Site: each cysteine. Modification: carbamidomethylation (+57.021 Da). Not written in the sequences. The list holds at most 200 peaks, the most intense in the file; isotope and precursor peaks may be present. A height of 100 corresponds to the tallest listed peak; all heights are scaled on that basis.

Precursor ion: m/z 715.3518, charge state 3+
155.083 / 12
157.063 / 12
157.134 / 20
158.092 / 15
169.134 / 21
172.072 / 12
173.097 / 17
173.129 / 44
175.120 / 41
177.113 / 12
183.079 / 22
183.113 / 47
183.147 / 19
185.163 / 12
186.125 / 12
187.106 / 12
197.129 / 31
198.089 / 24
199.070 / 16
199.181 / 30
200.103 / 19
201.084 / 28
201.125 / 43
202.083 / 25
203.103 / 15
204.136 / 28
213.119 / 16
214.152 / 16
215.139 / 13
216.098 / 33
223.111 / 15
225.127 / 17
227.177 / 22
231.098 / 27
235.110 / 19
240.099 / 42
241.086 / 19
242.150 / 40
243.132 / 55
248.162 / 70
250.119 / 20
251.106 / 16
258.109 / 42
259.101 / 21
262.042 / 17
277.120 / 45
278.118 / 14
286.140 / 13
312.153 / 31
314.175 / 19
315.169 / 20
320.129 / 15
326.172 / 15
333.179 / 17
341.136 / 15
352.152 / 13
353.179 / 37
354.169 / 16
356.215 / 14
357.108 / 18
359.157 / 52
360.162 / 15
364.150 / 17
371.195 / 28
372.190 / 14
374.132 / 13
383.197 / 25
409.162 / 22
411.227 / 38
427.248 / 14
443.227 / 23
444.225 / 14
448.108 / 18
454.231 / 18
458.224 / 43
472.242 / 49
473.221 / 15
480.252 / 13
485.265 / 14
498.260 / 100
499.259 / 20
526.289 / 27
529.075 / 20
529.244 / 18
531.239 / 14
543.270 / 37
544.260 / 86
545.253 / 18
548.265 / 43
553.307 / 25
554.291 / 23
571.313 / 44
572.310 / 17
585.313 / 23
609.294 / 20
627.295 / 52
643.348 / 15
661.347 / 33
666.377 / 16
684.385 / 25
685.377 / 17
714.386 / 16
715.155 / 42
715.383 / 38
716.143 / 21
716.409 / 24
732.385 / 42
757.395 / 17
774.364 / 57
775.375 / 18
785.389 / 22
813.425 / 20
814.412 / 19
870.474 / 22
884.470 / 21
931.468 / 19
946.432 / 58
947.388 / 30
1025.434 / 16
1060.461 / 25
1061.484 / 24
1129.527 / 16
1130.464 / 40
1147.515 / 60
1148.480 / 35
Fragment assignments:
m/z 498.260: y4+
m/z 248.162: y2+
m/z 1147.515: y10+
m/z 946.432: y8+
m/z 774.364: y6+
m/z 627.295: y5+
m/z 359.157: internal TEQ
m/z 472.242: internal TEQL
m/z 183.113: b2-H2O+
m/z 571.313: b5+
m/z 173.129: a2+
m/z 201.125: b2+
m/z 458.224: b4+
m/z 1130.464: y10-NH3+
m/z 411.227: y3+
m/z 312.153: b3-H2O+
m/z 371.195: internal EQL
m/z 684.385: b6+
m/z 1060.461: y9+
m/z 553.307: b5-H2O+
m/z 554.291: b5-NH3+
m/z 884.470: b8+
m/z 499.259: y4+ isotope
m/z 609.294: y5-H2O+
m/z 813.425: b7+
m/z 315.169: internal ISN
m/z 775.375: y6+ isotope
m/z 364.150: internal FES
m/z 666.377: b6-H2O+
m/z 360.162: internal TEQ isotope
m/z 372.190: internal ISNG
m/z 374.132: internal SNGD
m/z 352.152: internal SYT
m/z 480.252: y4-H2O+
Best hit: VTEQLIEAISNGDFESYTK [almost certain]
Mods: none
Molecular formula: C94H146N22O35
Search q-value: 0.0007
Protein match: Calcium/calmodulin-dependent protein kinase type II subunit alpha (Camk2a, P11798)
Location: 353-371
Taxon: Mus musculus
Observed mass: 2143.034 Da

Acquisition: Sample: Mus musculus. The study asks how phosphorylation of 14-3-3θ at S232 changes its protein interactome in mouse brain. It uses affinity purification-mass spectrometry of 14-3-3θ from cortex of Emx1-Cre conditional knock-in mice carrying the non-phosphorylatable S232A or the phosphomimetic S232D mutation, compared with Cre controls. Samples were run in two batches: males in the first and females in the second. The sample: material: cerebral cortex; genotype: 14-3-3θ S232A knock-in; sex: female; time: 3 months of age; extract: anti-14-3-3θ immunoprecipitation. Peptides were produced with trypsin as the protease. Fragment spectra were generated by HCD and measured on LTQ Orbitrap Velos.